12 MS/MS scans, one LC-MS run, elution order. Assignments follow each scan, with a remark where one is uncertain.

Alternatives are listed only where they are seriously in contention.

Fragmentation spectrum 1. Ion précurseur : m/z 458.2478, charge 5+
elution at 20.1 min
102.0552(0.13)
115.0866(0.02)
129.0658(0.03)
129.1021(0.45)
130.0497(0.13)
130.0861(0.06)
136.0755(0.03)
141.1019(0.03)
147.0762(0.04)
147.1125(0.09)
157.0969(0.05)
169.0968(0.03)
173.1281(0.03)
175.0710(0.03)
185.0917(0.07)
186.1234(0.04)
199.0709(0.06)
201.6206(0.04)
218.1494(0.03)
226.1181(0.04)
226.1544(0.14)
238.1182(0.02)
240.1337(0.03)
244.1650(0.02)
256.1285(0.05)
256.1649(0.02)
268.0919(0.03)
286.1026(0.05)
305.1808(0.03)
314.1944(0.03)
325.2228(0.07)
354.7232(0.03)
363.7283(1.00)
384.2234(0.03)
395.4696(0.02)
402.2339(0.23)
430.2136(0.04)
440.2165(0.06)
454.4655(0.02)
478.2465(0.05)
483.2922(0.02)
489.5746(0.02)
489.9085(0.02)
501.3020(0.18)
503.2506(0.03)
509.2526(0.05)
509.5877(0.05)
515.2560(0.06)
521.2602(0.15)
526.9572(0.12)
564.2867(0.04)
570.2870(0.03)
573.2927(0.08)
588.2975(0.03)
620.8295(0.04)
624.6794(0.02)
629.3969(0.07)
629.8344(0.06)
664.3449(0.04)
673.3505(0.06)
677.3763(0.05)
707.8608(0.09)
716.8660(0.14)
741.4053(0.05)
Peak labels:
147.1125 → y1
218.1494 → y2
305.1808 → y3
402.2339 → y4
201.6206 → y4++
501.3020 → y5
629.3969 → y6
363.7283 → y7++
130.0497 → b1
440.2165 → b12+++
521.2602 → b14+++
129.1021 → y1-H2O
130.0861 → y1-NH3
384.2234 → y4-H2O
483.2922 → y5-H2O
354.7232 → y7-H2O++
199.0709 → b2-H2O
286.1026 → b3-H2O
102.0552 → a1
147.0762 → internal SS-CO
157.0969 → internal PS-CO
175.0710 → internal SS
185.0917 → internal PS
186.1234 → internal GK
226.1544 → internal PK
238.1182 → internal PSA-H2O
256.1285 → internal PSA
325.2228 → internal PKV
Candidate: [Acetyl]-SSSLGKEKDSKEKDPKVPSAK
Conf.: very likely, 90%

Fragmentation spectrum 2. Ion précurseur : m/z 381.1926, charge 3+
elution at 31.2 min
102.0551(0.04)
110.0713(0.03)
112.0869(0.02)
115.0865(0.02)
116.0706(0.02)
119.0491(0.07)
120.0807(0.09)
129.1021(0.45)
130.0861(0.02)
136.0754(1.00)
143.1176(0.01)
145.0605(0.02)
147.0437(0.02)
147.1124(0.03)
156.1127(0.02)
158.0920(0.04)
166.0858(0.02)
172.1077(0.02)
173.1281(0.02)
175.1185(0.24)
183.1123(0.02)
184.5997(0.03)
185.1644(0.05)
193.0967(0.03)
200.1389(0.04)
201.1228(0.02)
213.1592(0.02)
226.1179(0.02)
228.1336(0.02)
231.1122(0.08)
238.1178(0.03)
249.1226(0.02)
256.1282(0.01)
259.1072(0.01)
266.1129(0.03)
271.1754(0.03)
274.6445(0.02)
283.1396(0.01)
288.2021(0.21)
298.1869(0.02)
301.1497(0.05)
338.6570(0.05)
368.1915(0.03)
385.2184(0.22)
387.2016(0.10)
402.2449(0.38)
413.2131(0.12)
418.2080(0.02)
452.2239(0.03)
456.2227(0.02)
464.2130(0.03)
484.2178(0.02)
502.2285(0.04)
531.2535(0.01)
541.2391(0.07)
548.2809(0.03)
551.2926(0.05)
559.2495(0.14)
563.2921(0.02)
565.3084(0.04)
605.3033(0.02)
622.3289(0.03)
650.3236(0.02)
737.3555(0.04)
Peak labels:
175.1185 → y1
288.2021 → y2
402.2449 → y3
565.3084 → y4
622.3289 → y5
737.3555 → y6
158.0920 → y1-NH3
271.1754 → y2-NH3
385.2184 → y3-NH3
548.2809 → y4-NH3
274.6445 → y4-NH3++
605.3033 → y5-NH3
259.1072 → b2-H2O
387.2016 → b3-H2O
502.2285 → b4-H2O
559.2495 → b5-H2O
102.0551 → a1
249.1226 → a2
200.1389 → internal NL-CO
228.1336 → internal NL
301.1497 → internal KN[Deamidated]G
464.2130 → internal KN[Deamidated]GY
112.0869 → Imm-R-NH3
120.0807 → Imm-F
136.0754 → Imm-Y
Candidate: EFKN[Deamidated]GYNLR
Conf.: near certain, 99%

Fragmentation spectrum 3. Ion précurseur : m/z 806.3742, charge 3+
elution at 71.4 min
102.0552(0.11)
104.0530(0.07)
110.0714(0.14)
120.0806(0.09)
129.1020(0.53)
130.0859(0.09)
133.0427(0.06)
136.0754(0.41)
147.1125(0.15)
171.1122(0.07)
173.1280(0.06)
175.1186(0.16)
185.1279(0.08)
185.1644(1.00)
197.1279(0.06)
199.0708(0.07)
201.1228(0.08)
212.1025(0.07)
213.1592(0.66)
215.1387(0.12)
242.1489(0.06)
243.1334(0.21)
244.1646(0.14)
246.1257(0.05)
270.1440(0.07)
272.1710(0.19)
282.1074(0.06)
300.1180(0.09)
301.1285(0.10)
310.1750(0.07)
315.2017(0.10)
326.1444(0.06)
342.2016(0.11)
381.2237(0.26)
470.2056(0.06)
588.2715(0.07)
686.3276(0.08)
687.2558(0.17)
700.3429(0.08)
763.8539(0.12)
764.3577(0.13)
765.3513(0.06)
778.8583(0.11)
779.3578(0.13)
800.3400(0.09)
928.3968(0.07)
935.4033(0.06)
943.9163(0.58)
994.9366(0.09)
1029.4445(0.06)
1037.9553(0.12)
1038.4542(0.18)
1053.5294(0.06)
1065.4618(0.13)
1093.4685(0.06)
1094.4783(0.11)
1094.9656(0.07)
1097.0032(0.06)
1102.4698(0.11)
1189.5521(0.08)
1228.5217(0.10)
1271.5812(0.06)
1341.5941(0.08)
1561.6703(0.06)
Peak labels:
147.1125 → y1
310.1750 → y2
470.2056 → y3
687.2558 → y5
800.3400 → y6
928.3968 → y7
1065.4618 → y8
1228.5217 → y9
1341.5941 → y10
943.9163 → y15++
1037.9553 → y17++
1102.4698 → y18++
213.1592 → b2
342.2016 → b3
129.1020 → y1-H2O
130.0859 → y1-NH3
935.4033 → y15-NH3++
1029.4445 → y17-NH3++
1093.4685 → y18-H2O++
185.1644 → a2
171.1122 → internal IG
212.1025 → internal PN
215.1387 → internal LE-CO
242.1489 → internal QI
243.1334 → internal LE
301.1285 → internal YH
326.1444 → internal PNN
102.0552 → Imm-E
110.0714 → Imm-H
133.0427 → Imm-C(cam)
136.0754 → Imm-Y
1038.4542 → y17++ 13C
Candidate: VLESTPNNGYLYHQIGC[Carbamidomethyl]C[Carbamidomethyl]YK as its M+1 isotope
Conf.: very likely, 90%

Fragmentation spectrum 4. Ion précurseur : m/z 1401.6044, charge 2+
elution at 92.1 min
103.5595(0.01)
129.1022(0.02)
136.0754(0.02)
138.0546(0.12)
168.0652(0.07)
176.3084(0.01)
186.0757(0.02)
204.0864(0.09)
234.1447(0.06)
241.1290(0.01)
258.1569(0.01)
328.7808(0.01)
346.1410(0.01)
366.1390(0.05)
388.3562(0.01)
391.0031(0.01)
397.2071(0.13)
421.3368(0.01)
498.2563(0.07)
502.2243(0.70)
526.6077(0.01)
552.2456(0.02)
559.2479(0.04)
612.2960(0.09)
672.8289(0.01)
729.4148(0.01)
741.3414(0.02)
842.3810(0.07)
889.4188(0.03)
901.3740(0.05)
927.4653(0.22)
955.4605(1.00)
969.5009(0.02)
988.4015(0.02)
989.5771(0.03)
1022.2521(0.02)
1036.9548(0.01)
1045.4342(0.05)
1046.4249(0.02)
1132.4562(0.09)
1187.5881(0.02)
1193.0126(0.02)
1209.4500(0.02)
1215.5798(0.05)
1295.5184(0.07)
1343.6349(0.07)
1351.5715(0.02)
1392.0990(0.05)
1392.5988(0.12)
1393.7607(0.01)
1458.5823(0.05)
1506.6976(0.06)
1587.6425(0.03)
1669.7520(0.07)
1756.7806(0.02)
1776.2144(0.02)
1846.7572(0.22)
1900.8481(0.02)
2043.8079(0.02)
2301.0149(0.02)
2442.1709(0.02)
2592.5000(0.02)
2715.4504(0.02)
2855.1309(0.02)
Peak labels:
234.1447 → y2
397.2071 → y3
498.2563 → y4
612.2960 → y5
741.3414 → y6
901.3740 → y7
988.4015 → y8
1045.4342 → y9
1132.4562 → y10
1295.5184 → y11
1458.5823 → y12
1846.7572 → y15
258.1569 → b2
502.2243 → b4
559.2479 → b5
842.3810 → b7
955.4605 → b8
1215.5798 → b10
1343.6349 → b11
1506.6976 → b12
1669.7520 → b13
1756.7806 → b14
1900.8481 → b16
129.1022 → y1-H2O
241.1290 → b2-NH3
927.4653 → a8
1187.5881 → a10
1392.0990 → precursor-H2O++
1392.5988 → precursor-NH3++
552.2456 → internal PYQY
136.0754 → Imm-Y
Candidate: TREDGPWIPYQYYSGSC[Carbamidomethyl]ENTYSK as its M+1 isotope
Conf.: very likely, 90%

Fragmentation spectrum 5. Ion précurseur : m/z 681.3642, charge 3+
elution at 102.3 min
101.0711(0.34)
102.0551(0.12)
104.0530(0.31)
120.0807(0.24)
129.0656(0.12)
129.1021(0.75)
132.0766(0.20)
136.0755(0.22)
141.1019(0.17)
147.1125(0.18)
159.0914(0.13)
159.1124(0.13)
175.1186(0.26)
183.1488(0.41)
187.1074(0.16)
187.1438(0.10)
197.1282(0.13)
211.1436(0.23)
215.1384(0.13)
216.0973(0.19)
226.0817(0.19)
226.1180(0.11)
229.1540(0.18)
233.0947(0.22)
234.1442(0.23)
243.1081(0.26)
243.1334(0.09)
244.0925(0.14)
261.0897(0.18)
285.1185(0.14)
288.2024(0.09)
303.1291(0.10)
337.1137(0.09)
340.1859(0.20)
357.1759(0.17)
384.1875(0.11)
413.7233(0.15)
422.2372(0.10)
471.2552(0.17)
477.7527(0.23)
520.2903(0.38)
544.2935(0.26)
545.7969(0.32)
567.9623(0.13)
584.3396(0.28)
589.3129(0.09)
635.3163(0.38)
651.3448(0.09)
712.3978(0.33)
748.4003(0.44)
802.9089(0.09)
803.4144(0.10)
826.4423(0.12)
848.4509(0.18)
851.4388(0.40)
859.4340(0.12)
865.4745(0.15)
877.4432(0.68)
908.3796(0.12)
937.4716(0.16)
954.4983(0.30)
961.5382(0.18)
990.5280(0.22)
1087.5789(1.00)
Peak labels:
175.1186 → y1
288.2024 → y2
520.2903 → y4
635.3163 → y5
748.4003 → y6
877.4432 → y7
990.5280 → y8
1087.5789 → y9
544.2935 → y9++
471.2552 → b4
584.3396 → b5
712.3978 → b6
826.4423 → b7
413.7233 → b7++
954.4983 → b8
477.7527 → b8++
859.4340 → y7-H2O
211.1436 → b2-NH3
937.4716 → b8-NH3
802.9089 → b14-H2O++
803.4144 → b14-NH3++
215.1384 → internal EL-CO
216.0973 → internal NE-CO
226.0817 → internal NE-H2O
226.1180 → internal QP
233.0947 → internal TM
243.1081 → internal QN
243.1334 → internal EL
244.0925 → internal NE
340.1859 → internal PLE
357.1759 → internal NEL
101.0711 → Imm-Q
102.0551 → Imm-E
104.0530 → Imm-M
Candidate: KVNELQNQPLELDTMLR as its M+1 isotope
Conf.: very likely, 90%

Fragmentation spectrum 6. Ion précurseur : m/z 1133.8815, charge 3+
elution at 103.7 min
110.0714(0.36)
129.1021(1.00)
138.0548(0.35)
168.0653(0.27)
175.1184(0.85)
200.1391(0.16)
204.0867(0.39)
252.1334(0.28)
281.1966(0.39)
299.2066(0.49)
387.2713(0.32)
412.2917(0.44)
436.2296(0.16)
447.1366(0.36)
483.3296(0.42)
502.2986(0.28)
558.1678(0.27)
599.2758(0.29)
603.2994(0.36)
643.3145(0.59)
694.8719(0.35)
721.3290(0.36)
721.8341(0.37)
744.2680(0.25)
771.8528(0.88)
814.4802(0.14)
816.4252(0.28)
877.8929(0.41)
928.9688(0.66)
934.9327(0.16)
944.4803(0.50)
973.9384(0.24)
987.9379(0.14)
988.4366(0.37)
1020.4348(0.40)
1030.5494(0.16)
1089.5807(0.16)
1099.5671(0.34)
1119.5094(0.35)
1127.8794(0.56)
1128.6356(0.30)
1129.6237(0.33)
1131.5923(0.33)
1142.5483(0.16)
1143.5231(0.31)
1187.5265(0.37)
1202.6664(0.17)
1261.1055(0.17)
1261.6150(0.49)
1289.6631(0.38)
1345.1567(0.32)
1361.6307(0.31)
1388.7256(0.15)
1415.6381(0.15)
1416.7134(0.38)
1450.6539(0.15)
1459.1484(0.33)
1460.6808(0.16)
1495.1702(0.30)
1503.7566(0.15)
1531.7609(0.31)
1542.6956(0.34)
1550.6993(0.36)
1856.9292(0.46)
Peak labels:
175.1184 → y1
387.2713 → y3
502.2986 → y4
814.4802 → y7
1030.5494 → y9
1131.5923 → y10
1289.6631 → y12
1531.7609 → y15
1856.9292 → y18
928.9688 → y18++
1550.6993 → y29++
200.1391 → b2
299.2066 → b3
412.2917 → b4
483.3296 → b5
816.4252 → b8
721.3290 → b13++
1542.6956 → b14
771.8528 → b14++
877.8929 → b16++
281.1966 → b3-H2O
1127.8794 → precursor-NH3+++
110.0714 → Imm-H
721.8341 → b13++ 13C
Candidate: KAVLASMDNENMHTPDIGGQGTTSEAIQDVIR as its M+1 isotope
Conf.: very likely, 90%

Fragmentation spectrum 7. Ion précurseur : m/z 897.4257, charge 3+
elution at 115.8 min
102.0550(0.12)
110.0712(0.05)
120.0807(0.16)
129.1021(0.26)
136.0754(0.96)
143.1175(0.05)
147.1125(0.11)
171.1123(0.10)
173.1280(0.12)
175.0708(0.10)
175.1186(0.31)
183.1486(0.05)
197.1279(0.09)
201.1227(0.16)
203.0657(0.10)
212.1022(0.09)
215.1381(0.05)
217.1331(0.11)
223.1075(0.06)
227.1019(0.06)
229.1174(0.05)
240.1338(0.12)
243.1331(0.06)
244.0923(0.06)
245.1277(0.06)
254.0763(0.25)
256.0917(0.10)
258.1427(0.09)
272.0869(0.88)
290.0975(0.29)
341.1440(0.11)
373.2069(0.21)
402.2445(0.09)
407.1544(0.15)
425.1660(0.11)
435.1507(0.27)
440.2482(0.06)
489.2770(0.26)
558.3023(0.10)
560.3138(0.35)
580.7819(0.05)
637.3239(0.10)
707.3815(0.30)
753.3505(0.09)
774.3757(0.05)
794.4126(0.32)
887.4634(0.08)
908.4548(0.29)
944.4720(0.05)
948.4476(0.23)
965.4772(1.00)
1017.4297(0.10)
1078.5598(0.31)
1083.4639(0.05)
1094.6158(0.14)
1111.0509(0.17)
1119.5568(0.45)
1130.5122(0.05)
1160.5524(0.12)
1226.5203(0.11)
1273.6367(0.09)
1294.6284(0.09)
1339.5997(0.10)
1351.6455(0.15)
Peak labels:
175.1186 → y1
402.2445 → y3
489.2770 → y4
560.3138 → y5
707.3815 → y6
794.4126 → y7
908.4548 → y8
965.4772 → y9
1078.5598 → y10
1294.6284 → y12
1351.6455 → y13
1119.5568 → y21++
203.0657 → b2
290.0975 → b3
1226.5203 → b11
1339.5997 → b12
948.4476 → y9-NH3
1111.0509 → y21-NH3++
272.0869 → b3-H2O
435.1507 → b4-H2O
175.0708 → a2
143.1175 → internal IG-CO
171.1123 → internal IG
173.1280 → internal SI-CO
201.1227 → internal SI
215.1381 → internal EL-CO
217.1331 → internal PF-CO
240.1338 → internal KE-H2O
243.1331 → internal EL
245.1277 → internal PF
258.1427 → internal KE
558.3023 → internal PFANK
102.0550 → Imm-E
120.0807 → Imm-F
136.0754 → Imm-Y
Candidate: DSSYPFANKESIGSELGNSFASNIR
Conf.: near certain, 99%

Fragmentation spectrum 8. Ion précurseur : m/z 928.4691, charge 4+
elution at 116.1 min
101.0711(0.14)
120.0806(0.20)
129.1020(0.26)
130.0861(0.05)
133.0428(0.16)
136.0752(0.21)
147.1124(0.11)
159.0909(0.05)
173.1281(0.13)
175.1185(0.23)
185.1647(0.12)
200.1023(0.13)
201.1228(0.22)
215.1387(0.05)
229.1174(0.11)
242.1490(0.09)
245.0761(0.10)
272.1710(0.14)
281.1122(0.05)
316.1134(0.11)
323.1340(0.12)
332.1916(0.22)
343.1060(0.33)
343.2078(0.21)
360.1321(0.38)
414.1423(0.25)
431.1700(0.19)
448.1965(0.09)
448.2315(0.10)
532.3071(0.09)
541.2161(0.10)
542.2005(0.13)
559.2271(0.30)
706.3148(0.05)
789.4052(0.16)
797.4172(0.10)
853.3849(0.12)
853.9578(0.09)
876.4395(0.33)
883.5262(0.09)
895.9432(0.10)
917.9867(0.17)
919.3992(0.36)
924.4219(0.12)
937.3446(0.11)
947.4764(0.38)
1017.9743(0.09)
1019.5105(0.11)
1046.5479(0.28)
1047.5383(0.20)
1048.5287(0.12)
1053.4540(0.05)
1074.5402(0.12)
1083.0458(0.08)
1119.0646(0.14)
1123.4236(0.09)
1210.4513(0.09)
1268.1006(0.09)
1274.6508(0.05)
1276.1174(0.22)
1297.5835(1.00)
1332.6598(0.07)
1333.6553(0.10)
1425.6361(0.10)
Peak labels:
147.1124 → y1
332.1916 → y3
532.3071 → y5
789.4052 → y7
876.4395 → y8
947.4764 → y9
1046.5479 → y10
1274.6508 → y12
797.4172 → b15++
853.9578 → b16++
917.9867 → b17++
1083.0458 → b21++
1276.1174 → b25++
1332.6598 → b26++
129.1020 → y1-H2O
130.0861 → y1-NH3
1074.5402 → b21-NH3++
101.0711 → a1
200.1023 → internal GAA
316.1134 → internal AED
Candidate: QRPDLGSAQKGLQVDLQSDGAAAEDIVASEQSLGQK as its M+1 isotope
Conf.: very likely, 90%

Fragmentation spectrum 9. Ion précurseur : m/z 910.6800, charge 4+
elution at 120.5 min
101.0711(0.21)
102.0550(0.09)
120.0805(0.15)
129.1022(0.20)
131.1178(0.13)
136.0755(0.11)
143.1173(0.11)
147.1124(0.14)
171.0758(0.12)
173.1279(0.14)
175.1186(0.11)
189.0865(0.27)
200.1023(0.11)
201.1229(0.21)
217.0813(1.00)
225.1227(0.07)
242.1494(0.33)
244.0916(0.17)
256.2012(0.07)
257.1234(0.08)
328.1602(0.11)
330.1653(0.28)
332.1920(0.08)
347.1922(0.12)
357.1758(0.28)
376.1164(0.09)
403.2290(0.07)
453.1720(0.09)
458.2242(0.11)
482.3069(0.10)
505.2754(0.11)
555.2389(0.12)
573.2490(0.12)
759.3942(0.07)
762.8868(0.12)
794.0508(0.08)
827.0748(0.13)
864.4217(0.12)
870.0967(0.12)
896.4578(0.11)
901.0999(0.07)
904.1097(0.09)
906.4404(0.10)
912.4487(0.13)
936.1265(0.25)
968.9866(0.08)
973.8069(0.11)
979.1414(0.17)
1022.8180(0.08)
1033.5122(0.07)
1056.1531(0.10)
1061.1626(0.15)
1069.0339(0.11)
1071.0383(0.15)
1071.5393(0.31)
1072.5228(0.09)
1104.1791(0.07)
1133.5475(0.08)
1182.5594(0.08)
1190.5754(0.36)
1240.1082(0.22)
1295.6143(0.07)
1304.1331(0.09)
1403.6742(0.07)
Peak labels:
147.1124 → y1
332.1920 → y3
403.2290 → y4
759.3942 → y7
896.4578 → y8
505.2754 → y9++
968.9866 → y17++
1033.5122 → y18++
1069.0339 → y19++
1133.5475 → y20++
1190.5754 → y21++
794.0508 → y21+++
1240.1082 → y22++
827.0748 → y22+++
1304.1331 → y23++
912.4487 → y24+++
1403.6742 → y25++
936.1265 → y25+++
979.1414 → y26+++
1022.8180 → y27+++
1061.1626 → y28+++
217.0813 → b2
330.1653 → b3
458.2242 → b4
573.2490 → b5
129.1022 → y1-H2O
1295.6143 → y23-NH3++
555.2389 → b5-H2O
189.0865 → a2
200.1023 → internal AQ
242.1494 → internal LQ
244.0916 → internal QD
257.1234 → internal QQ
328.1602 → internal AQQ
357.1758 → internal LQD
376.1164 → internal DME
101.0711 → Imm-Q
102.0550 → Imm-E
Candidate: SELQDMEAQQVNEAESAREQLQDLHDQIAGQK as its M+1 isotope
Conf.: very likely, 90%

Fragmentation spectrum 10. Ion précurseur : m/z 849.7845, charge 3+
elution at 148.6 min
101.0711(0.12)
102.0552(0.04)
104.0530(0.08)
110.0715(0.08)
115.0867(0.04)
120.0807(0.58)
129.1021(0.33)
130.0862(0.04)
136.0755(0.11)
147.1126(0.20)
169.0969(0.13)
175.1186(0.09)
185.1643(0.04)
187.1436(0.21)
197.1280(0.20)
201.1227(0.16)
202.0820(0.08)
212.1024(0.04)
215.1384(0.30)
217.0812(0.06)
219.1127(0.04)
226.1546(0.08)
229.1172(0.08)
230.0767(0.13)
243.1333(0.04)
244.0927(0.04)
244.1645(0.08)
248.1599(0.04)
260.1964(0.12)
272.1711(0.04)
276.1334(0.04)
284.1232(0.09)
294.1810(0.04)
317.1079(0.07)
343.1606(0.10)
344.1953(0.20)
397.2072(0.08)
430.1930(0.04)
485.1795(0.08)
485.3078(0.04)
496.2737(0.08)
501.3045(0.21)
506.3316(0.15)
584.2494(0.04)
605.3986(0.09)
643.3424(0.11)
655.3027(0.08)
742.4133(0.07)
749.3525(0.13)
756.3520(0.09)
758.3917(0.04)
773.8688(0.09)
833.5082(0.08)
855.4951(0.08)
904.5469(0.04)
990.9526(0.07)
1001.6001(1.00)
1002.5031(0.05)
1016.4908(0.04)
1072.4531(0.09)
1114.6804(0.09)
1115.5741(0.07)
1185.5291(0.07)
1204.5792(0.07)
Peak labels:
147.1126 → y1
260.1964 → y2
506.3316 → y4
605.3986 → y5
833.5082 → y7
904.5469 → y8
1001.6001 → y9
501.3045 → y9++
1114.6804 → y10
215.1384 → b2
294.1810 → b5++
1016.4908 → b9
1204.5792 → b11
773.8688 → b14++
129.1021 → y1-H2O
130.0862 → y1-NH3
197.1280 → b2-H2O
344.1953 → b3-H2O
187.1436 → a2
169.0969 → internal PA
201.1227 → internal N[Deamidated]I-CO
202.0820 → internal SN
226.1546 → internal PK
229.1172 → internal N[Deamidated]I
230.0767 → internal NN[Deamidated]
244.0927 → internal DQ
284.1232 → internal PAD
317.1079 → internal SNN[Deamidated]
343.1606 → internal NN[Deamidated]I
397.2072 → internal N[Deamidated]IPA
430.1930 → internal KEGD
496.2737 → internal PADIV
643.3424 → internal PADIVF
655.3027 → internal PKEGDQ
101.0711 → Imm-Q
102.0552 → Imm-E
120.0807 → Imm-F
Candidate: ITFPKEGDQTSNN[Deamidated]IPADIVFVLK
Conf.: toss-up, 50%
Alternative assignments: ITFPKEGDQTSN[Deamidated]NIPADIVFVLK - toss-up, 45%

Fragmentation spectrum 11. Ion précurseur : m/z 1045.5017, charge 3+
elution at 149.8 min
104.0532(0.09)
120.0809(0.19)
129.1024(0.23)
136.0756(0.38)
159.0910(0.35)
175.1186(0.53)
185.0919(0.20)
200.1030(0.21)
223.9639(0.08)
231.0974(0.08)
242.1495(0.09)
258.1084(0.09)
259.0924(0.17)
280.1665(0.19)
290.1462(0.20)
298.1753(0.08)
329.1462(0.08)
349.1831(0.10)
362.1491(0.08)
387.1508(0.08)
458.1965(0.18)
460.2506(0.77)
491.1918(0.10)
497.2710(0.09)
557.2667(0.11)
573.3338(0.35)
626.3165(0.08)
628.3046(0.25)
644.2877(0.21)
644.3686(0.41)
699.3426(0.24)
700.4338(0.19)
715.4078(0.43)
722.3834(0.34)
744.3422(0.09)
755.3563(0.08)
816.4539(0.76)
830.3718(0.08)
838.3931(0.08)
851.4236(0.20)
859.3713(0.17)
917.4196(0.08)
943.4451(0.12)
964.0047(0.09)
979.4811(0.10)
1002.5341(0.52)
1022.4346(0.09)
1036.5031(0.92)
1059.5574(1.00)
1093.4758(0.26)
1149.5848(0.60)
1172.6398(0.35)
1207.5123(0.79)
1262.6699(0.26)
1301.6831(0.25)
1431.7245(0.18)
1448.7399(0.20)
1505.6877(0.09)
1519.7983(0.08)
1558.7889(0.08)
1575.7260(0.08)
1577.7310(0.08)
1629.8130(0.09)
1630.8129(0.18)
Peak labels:
175.1186 → y1
290.1462 → y2
460.2506 → y4
573.3338 → y5
644.3686 → y6
715.4078 → y7
816.4539 → y8
1002.5341 → y9
1059.5574 → y10
1172.6398 → y11
1301.6831 → y12
1558.7889 → y14
1629.8130 → y15
964.0047 → y18++
458.1965 → b4
557.2667 → b5
628.3046 → b6
699.3426 → b7
859.3713 → b8
1022.4346 → b9
1093.4758 → b10
1207.5123 → b11
1575.7260 → b15
185.0919 → internal PS
200.1030 → internal AQ
231.0974 → internal EE-CO
242.1495 → internal VAA
258.1084 → internal QE
259.0924 → internal EE
280.1665 → internal PSL-H2O
298.1753 → internal PSL
329.1462 → internal AQE
387.1508 → internal QEE
497.2710 → internal PSLAQ
626.3165 → internal PSLAQE
136.0756 → Imm-Y
159.0910 → Imm-W
1630.8129 → y15 13C
Candidate: REGDVAAC[Carbamidomethyl]YANPSLAQEELGWTAALGLDR as its M+1 isotope
Conf.: likely, 65%
Alternative assignments: REGDVAAC[Carbamidomethyl]YANPSLAQ[Deamidated]EELGWTAALGLDR - long shot, 20%

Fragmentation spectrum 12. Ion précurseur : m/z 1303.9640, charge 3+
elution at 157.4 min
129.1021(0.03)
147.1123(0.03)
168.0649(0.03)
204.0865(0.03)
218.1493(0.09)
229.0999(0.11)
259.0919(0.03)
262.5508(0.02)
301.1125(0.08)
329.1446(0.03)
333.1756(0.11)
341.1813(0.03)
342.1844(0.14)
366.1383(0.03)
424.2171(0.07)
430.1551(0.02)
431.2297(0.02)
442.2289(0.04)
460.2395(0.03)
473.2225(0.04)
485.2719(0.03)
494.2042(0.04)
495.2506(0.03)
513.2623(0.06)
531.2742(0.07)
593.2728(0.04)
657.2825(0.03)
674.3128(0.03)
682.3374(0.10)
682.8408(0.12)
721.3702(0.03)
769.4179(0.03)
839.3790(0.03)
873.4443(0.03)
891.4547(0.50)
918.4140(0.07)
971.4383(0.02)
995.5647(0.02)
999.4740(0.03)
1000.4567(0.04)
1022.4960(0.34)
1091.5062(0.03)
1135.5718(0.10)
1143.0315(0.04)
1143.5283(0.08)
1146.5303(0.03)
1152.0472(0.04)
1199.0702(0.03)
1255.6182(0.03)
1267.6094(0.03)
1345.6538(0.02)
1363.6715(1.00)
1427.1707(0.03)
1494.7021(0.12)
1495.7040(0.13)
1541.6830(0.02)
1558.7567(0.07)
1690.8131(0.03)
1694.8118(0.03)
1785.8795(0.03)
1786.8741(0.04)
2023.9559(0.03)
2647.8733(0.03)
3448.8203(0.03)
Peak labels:
147.1123 → y1
218.1493 → y2
333.1756 → y3
891.4547 → y8
1022.4960 → y9
1135.5718 → y10
1363.6715 → y12
682.3374 → y12++
1494.7021 → y13
1694.8118 → y15
460.2395 → b5
531.2742 → b6
918.4140 → b10
1558.7567 → b16
1785.8795 → b19
129.1021 → y1-H2O
873.4443 → y8-H2O
1345.6538 → y12-H2O
329.1446 → b4-H2O
442.2289 → b5-H2O
513.2623 → b6-H2O
999.4740 → b11-H2O
1000.4567 → b11-NH3
1143.0315 → b24-NH3++
1199.0702 → b25-H2O++
229.0999 → internal MP
259.0919 → internal EE
301.1125 → internal GNE
342.1844 → internal LMP
430.1551 → internal GNEE
473.2225 → internal LMPM
485.2719 → internal KNLE
674.3128 → internal PNSFID
682.8408 → y12++ 13C
1143.5283 → b24-NH3++ 13C
1495.7040 → y13 13C
1786.8741 → b19 13C
Candidate: TSASLASGNEVGKNLEGAVGNEESLMPMIMPNSFIDAK as its M+1 isotope
Conf.: very likely, 90%

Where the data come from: In terms of species, the sample is from Homo sapiens. The sample: method: strong cation exchange fractionation; extract: strong cation exchange peptide fraction; fraction: SCX fraction 5. Enzymatic digestion was performed using trypsin. The technique used to fragment the peptides was HCD.